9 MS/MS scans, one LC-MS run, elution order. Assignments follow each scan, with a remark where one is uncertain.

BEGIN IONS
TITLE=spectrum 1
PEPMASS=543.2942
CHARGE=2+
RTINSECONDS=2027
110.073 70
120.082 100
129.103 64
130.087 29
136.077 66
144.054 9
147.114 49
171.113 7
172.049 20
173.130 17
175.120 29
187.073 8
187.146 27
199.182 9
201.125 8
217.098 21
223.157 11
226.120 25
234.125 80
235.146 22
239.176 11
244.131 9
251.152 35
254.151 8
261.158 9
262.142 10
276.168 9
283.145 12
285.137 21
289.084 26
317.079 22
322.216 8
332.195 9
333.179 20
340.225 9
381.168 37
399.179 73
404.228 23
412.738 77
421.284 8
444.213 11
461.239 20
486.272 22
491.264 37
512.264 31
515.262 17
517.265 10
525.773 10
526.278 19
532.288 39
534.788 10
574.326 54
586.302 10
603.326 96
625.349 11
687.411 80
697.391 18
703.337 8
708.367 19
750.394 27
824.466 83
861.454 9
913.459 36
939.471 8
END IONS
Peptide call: NFHLIQAN(+0.98)K [95%]
Annotated peaks: 110.073 is imm. H, 120.082 is imm. F, 129.103 is y1-18, 130.087 is y1-17, 147.114 is y1, 187.073 is int AN(+0.98), 223.157 is int HL-28, 234.125 is a2, 244.131 is y2-18, 251.152 is int HL, 262.142 is y2, 285.137 is int FH, 333.179 is y3, 381.168 is b3-18, 399.179 is b3, 404.228 is y7-17^2, 412.738 is y7^2, 444.213 is y4-17, 461.239 is y4, 486.272 is y8^2, 512.264 is b4, 534.788 is prec-17^2, 574.326 is y5, 625.349 is b5, 687.411 is y6, 824.466 is y7, 939.471 is b8

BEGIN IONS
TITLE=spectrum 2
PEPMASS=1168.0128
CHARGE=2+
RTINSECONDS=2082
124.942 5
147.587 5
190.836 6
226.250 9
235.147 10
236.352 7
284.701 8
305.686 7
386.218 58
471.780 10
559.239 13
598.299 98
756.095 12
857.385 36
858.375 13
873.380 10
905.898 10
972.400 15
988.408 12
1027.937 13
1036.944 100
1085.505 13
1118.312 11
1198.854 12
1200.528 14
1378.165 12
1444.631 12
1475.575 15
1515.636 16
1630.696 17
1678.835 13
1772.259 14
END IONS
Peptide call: YVPSGTTDADQDLDGSDPDGPGR [90%]
Annotated peaks: 235.147 is a2, 386.218 is y4, 559.239 is int PSGTTD, 598.299 is y6, 857.385 is y9, 972.400 is y10, 988.408 is y20^2, 1027.937 is y21-18^2, 1036.944 is y21^2, 1085.505 is y11, 1200.528 is y12

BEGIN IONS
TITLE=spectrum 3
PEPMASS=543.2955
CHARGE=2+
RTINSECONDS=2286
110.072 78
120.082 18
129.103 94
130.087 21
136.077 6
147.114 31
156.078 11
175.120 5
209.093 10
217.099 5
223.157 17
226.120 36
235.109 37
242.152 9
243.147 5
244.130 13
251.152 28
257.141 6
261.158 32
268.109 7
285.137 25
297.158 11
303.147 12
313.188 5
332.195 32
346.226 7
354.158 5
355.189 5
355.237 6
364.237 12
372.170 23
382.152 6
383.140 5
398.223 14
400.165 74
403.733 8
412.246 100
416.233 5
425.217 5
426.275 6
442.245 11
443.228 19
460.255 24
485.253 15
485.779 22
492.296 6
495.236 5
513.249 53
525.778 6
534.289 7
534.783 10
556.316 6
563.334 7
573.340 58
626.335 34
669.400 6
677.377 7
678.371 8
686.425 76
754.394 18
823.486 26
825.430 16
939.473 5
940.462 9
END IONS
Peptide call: N(+0.98)FHLIQANK [75%]; alternatively DFHLIQANK [20%]
The evidence is split between these peptides.
Annotated peaks for the leading candidate: 110.072 is imm. H, 120.082 is imm. F, 129.103 is y1-18, 130.087 is y1-17, 147.114 is y1, 223.157 is int HL-28, 235.109 is a2, 242.152 is int IQ, 243.147 is y2-18, 244.130 is y2-17, 251.152 is int HL, 257.141 is int FH-28, 261.158 is y2, 285.137 is int FH, 313.188 is int IQA, 332.195 is y3, 355.237 is int LIQ, 364.237 is int HLI, 372.170 is a3, 382.152 is b3-18, 383.140 is b3-17, 398.223 is int FHL, 400.165 is b3, 403.733 is y7-17^2, 412.246 is y7^2, 426.275 is int LIQA, 442.245 is y4-18, 443.228 is y4-17, 460.255 is y4, 485.253 is a4, 485.779 is y8^2, 492.296 is int HLIQ, 495.236 is b4-18, 513.249 is b4, 534.289 is prec-18^2, 534.783 is prec-17^2, 556.316 is y5-17, 573.340 is y5, 626.335 is b5, 669.400 is y6-17, 686.425 is y6, 754.394 is b6, 823.486 is y7, 825.430 is b7, 939.473 is b8

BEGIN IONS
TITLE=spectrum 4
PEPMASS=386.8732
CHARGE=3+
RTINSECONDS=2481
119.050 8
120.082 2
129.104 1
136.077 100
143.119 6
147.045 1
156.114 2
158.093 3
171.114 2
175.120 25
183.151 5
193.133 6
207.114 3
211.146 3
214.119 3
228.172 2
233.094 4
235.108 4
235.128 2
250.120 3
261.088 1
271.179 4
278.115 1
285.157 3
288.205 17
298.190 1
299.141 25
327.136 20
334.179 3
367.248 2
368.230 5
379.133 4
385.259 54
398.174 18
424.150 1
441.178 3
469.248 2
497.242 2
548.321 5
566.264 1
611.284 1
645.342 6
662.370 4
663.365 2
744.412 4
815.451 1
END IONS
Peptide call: YYAVNYPLR [99%]
Annotated peaks: 136.077 is imm. Y, 143.119 is int AV-28, 158.093 is y1-17, 171.114 is int AV, 175.120 is y1, 183.151 is int PL-28, 193.133 is y3^2, 207.114 is int YA-28, 211.146 is int PL, 214.119 is int VN, 235.108 is int YA, 250.120 is int NY-28, 271.179 is y2-17, 278.115 is int NY, 285.157 is int AVN, 288.205 is y2, 299.141 is a2, 327.136 is b2, 334.179 is int YAV, 367.248 is y3-18, 368.230 is y3-17, 385.259 is y3, 398.174 is b3, 469.248 is a4, 497.242 is b4, 548.321 is y4, 611.284 is b5, 645.342 is y5-17, 662.370 is y5, 744.412 is y6-17, 815.451 is y7-17

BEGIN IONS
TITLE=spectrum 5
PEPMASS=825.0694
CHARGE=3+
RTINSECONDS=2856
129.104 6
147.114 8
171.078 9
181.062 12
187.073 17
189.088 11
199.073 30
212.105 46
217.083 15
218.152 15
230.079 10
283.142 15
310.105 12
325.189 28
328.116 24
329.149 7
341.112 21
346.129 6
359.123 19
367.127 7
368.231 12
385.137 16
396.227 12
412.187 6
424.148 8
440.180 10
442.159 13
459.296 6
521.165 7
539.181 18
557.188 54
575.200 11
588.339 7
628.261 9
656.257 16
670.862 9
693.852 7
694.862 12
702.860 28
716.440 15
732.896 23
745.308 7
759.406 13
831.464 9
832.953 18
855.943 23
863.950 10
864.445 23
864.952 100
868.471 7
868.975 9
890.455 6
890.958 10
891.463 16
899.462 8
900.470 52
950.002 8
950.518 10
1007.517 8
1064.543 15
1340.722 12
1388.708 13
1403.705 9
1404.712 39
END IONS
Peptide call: ESEGGDVAPNLPDM(+15.99)TLDKEQIAK [99%]
Annotated peaks: 129.104 is y1-18, 147.114 is y1, 187.073 is int EG, 189.088 is a2, 199.073 is b2-18, 212.105 is int PN, 217.083 is b2, 218.152 is y2, 230.079 is int GGD, 283.142 is int APN, 325.189 is int PNL, 328.116 is b3-18, 329.149 is int GGDV, 346.129 is b3, 359.123 is int EGGD, 385.137 is b4-18, 396.227 is int APNL, 442.159 is b5-18, 459.296 is y4, 557.188 is b6-18, 575.200 is b6, 588.339 is y5, 656.257 is b7-18, 670.862 is y12-64^2, 693.852 is y12-18^2, 702.860 is y12^2, 716.440 is y6, 745.308 is b8, 759.406 is y13^2, 831.464 is y7, 832.953 is y15-64^2, 855.943 is y15-18^2, 864.952 is y15^2, 868.471 is y16-64^2, 868.975 is y16-64^2 isotope, 891.463 is y16-18^2, 900.470 is y16^2, 950.002 is y17^2, 1007.517 is y18^2, 1064.543 is y20^2, 1340.722 is y12-64, 1404.712 is y12

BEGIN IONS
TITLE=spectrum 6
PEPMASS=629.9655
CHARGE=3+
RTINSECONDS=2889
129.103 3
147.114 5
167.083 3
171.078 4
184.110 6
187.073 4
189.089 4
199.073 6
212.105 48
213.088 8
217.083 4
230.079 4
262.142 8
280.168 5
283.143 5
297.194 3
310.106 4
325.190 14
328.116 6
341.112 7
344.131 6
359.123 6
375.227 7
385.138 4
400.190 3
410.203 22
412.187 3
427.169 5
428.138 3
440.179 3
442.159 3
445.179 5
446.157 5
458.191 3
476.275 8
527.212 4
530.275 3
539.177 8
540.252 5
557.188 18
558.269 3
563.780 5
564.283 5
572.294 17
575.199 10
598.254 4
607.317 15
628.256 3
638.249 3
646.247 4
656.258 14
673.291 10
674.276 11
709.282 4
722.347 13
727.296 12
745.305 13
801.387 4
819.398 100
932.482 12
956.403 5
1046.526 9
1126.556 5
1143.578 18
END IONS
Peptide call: ESEGGDVAPNLPDMTLDK [99%]
Annotated peaks: 129.103 is y1-18, 147.114 is y1, 184.110 is int PN-28, 187.073 is int EG, 189.089 is a2, 199.073 is b2-18, 212.105 is int PN, 213.088 is int PD, 217.083 is b2, 230.079 is int GGD, 262.142 is y2, 283.143 is int APN, 325.190 is int PNL, 328.116 is b3-18, 344.131 is int PDM, 359.123 is int EGGD, 375.227 is y3, 385.138 is b4-18, 410.203 is y7^2, 442.159 is b5-18, 445.179 is int PDMT, 476.275 is y4, 557.188 is b6-18, 563.780 is y10-17^2, 564.283 is y10-17^2 isotope, 572.294 is y10^2, 575.199 is b6, 607.317 is y5, 656.258 is b7-18, 673.291 is int PDMTLD, 722.347 is y6, 727.296 is b8-18, 745.305 is b8, 801.387 is y7-18, 819.398 is y7, 932.482 is y8, 956.403 is b10, 1046.526 is y9, 1126.556 is y10-17, 1143.578 is y10

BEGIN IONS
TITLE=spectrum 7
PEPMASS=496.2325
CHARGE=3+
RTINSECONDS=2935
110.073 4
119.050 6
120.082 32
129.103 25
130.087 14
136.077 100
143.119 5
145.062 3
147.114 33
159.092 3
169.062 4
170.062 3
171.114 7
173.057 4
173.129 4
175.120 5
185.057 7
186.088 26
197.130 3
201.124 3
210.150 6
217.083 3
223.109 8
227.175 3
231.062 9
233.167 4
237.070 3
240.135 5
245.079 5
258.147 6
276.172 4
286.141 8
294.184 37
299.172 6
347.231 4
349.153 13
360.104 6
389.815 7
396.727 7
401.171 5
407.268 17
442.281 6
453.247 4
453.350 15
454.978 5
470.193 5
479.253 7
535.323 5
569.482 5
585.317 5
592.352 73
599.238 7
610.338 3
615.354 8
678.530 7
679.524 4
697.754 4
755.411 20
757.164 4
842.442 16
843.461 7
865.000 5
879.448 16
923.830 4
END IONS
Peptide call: DGIDDESYGQIFK [99%]
Annotated peaks: 120.082 is imm. F, 129.103 is y1-18, 130.087 is y1-17, 136.077 is imm. Y, 143.119 is int GI-28, 145.062 is a2, 147.114 is y1, 171.114 is int GI, 173.057 is b2, 186.088 is int GQ, 217.083 is int ES, 231.062 is int DD, 245.079 is int DE, 258.147 is a3, 276.172 is y2-18, 286.141 is b3, 294.184 is y2, 299.172 is int GQI, 349.153 is int YGQ, 360.104 is int DDE, 401.171 is b4, 407.268 is y3, 535.323 is y4, 592.352 is y5, 755.411 is y6, 842.442 is y7

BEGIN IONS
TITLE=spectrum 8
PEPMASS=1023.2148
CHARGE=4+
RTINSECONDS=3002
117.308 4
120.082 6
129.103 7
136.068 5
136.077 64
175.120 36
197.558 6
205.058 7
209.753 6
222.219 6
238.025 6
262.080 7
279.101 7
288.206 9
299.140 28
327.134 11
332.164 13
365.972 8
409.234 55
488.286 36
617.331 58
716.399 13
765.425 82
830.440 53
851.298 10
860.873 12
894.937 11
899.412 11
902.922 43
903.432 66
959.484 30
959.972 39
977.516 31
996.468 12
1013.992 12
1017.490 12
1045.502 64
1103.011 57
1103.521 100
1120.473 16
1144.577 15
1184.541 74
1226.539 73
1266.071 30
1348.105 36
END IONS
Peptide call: MAYSQGGGKKKVC(+57.02)YYYDGDIGNYYYGQGHPMKPHR as its M+1 isotope [60%]; alternatively MAYSQ(+0.98)GGGKKKVC(+57.02)YYYDGDIGNYYYGQGHPMKPHR [25%]
Deamidation and a 13C precursor both add about 1 Da.
Annotated peaks for the leading candidate: 136.077 is imm. Y, 175.120 is y1, 279.101 is int YD, 299.140 is int YY-28, 327.134 is int YY, 409.234 is y3, 765.425 is y6, 902.922 is y15^2, 959.484 is y16^2, 1045.502 is y18^2, 1103.011 is y19^2, 1103.521 is y19^2 isotope, 1144.577 is y10, 1184.541 is y20^2, 1266.071 is y21^2

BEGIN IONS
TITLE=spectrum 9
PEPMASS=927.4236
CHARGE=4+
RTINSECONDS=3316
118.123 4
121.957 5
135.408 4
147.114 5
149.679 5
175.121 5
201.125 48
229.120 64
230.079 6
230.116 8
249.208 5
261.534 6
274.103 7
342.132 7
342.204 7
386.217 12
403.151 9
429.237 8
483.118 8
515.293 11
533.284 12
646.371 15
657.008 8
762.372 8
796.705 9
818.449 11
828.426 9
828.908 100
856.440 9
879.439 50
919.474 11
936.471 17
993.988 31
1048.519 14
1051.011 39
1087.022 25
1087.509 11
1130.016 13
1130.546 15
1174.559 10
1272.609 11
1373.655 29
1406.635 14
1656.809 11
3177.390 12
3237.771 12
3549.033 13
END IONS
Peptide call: DLLSGEEEEETQ(+0.98)SSADDLTPSVTSHEASDLFPNR [65%]; alternatively DLLSGEEEEETQSSADDLTPSVTSHEASDLFPNR as its M+1 isotope [25%]
Deamidation and a 13C precursor both add about 1 Da.
Annotated peaks for the leading candidate: 175.121 is y1, 201.125 is a2, 229.120 is b2, 274.103 is int SGE, 342.204 is b3, 386.217 is y3, 403.151 is int SGEE, 429.237 is b4, 533.284 is y4, 646.371 is y5, 828.908 is y15^2, 879.439 is y16^2, 919.474 is y8, 1048.519 is y9, 1051.011 is y19^2, 1272.609 is y11, 1373.655 is y12, 1656.809 is y15

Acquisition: This one is from Homo sapiens. The proteins had been digested by trypsin. For these spectra the fragmentation method was HCD.